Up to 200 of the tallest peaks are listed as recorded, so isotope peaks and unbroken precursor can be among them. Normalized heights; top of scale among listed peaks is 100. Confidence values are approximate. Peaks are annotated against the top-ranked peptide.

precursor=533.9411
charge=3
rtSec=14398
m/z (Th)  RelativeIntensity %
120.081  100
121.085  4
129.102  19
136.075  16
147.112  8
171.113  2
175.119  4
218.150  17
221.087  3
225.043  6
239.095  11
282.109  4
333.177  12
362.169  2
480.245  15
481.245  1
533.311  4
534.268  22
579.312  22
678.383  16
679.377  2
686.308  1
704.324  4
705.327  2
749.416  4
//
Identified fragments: 147.112 (y(1) +K), 218.150 (y(2) +A), 333.177 (y(3) +D), 480.245 (y(4) +F), 579.312 (y(5) +V), 678.383 (y(6) +V), 749.416 (y(7) +A), 704.324 (b(6)), 129.102 (y(1)-H2O), 686.308 (b(6)-H2O), 171.113 (int(AV)), 362.169 (int(VFD)), 120.081 (imm(F)), 136.075 (imm(Y)), 121.085 (imm(F) 13C), 481.245 (y(4) 13C), 705.327 (b(6) 13C)
Best match: QYPDSLFAVVFDAK - 99%
Chemical formula: C76H110N16O22
Share of listed intensity explained: 81%
Backbone bonds with an ion: 8 of 13
Source protein: DNA polymerase I (polA, Q88RK6)
Residues: 49-62
Measured neutral mass: 1598.801 Da

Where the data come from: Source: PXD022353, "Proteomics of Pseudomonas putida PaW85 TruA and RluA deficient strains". The sample was sourced from Pseudomonas putida KT2440. Sample conditions: strain: PaW85 (KT2440 isogenic); material: whole cells; genotype: wild type; medium: M9 glucose + casamino acids; time: mid-log phase. Proteins were digested with trypsin. The instrument in this experiment was LTQ Orbitrap XL.